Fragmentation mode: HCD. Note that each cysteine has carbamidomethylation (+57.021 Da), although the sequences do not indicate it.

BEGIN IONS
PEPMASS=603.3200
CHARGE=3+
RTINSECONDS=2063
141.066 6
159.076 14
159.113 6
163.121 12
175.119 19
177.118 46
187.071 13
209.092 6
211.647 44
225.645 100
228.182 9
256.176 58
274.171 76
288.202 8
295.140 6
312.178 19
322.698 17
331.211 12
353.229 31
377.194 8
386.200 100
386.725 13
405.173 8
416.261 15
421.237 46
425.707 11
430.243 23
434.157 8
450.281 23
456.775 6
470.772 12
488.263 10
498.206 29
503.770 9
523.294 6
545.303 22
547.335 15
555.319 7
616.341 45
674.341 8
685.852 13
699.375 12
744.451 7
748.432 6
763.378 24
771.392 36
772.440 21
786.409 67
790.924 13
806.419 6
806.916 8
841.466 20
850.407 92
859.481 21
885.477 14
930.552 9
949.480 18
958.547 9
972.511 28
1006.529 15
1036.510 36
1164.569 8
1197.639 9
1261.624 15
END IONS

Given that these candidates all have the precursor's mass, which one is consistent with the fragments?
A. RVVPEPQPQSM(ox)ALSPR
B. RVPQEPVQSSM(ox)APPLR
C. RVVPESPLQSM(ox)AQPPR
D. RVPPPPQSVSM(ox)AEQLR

Which one? D, RVPPPPQSVSM(ox)AEQLR. b and y ions matched in the spectrum: 2 for A, 5 for B, 2 for C and 26 for D.

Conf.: 99%
Interpreted peaks: 175.119 y1, 177.118 b3++, 225.645 b4++, 228.182 a2, 256.176 b2, 274.171 b5++, 288.202 y2, 322.698 b6++, 353.229 b3, 386.725 b7++, 416.261 y3, 421.237 b8-H2O++, 425.707 y7++, 430.243 b8++, 450.281 b4, 470.772 b9-H2O++, 523.294 b10++, 545.303 y4, 547.335 b5, 616.341 y5, 699.375 y6-CH4SO, 744.451 a7, 763.378 y6, 772.440 b7, 786.409 y7-CH4SO, 841.466 b8-H2O, 850.407 y7, 859.481 b8, 885.477 y8-CH4SO, 930.552 a9, 949.480 y8, 958.547 b9, 972.511 y9-CH4SO, 1036.510 y9, 1164.569 y10, 1261.624 y11